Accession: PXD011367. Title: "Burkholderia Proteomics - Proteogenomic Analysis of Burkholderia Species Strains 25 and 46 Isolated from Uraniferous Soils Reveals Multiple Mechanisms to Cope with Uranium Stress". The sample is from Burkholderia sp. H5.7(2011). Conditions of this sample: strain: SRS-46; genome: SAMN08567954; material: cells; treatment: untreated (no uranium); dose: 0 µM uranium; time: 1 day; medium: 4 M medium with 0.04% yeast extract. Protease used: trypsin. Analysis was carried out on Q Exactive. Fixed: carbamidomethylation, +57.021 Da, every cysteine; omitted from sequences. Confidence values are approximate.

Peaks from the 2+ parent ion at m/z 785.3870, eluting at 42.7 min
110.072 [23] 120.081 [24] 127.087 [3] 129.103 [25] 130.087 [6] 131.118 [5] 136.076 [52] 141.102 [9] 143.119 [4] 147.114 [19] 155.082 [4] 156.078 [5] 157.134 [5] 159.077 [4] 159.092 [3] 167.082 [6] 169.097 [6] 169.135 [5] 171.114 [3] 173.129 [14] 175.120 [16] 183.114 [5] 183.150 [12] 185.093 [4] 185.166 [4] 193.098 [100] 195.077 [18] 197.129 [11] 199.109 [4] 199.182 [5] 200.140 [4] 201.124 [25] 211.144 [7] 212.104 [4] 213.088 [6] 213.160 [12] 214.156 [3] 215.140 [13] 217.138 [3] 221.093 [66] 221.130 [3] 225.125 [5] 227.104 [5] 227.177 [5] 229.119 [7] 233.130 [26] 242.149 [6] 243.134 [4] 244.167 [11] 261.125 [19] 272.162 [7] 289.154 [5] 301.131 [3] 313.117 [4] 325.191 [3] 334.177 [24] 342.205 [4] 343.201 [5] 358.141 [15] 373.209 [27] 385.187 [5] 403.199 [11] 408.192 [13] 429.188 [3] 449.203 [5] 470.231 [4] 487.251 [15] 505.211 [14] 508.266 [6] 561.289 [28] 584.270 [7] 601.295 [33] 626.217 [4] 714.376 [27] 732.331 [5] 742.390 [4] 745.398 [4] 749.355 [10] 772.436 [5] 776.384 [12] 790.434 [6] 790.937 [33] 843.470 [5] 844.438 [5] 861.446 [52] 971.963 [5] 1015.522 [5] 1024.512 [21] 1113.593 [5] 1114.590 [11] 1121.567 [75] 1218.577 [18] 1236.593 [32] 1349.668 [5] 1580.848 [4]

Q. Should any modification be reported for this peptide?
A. Yes, the peptide bears formylation on S4.

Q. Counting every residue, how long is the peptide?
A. Residues: 13.

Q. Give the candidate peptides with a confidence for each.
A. GYLS[Formyl]PYFINNPEK
Assignment confidence: 0.90

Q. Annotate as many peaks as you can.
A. 120.081 is imm F, 129.103 is y(1)-H2O, 130.087 is y(1)-NH3, 136.076 is imm Y, 147.114 is y(1), 185.093 is internal S[Formyl]P-CO, 193.098 is a(2), 195.077 is internal S[Formyl]P-H2O, 199.109 is internal PE-CO, 201.124 is internal LS[Formyl]-CO, 212.104 is internal NP, 213.088 is internal S[Formyl]P, 221.093 is b(2), 227.104 is internal PE, 229.119 is internal LS[Formyl], 233.130 is internal PY-CO, 261.125 is internal PY, 334.177 is b(3), 373.209 is y(3), 408.192 is internal PYF, 449.203 is b(4), 470.231 is y(4)-NH3, 487.251 is y(4), 561.289 is y(9)++, 584.270 is y(5)-NH3, 601.295 is y(5), 714.376 is y(6), 776.384 is parent-H2O++, 861.446 is y(7), 1024.512 is y(8), 1121.567 is y(9), 1218.577 is y(10)-H2O, 1236.593 is y(10), 1349.668 is y(11)

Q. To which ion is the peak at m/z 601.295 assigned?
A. That peak, m/z 601.295, is y(5): the last 5 residues (NNPEK), charge 1+.

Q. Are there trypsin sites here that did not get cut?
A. Missed sites: 0.

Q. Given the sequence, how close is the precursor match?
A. Theoretical m/z = 785.3828, thus error = +5.3 ppm.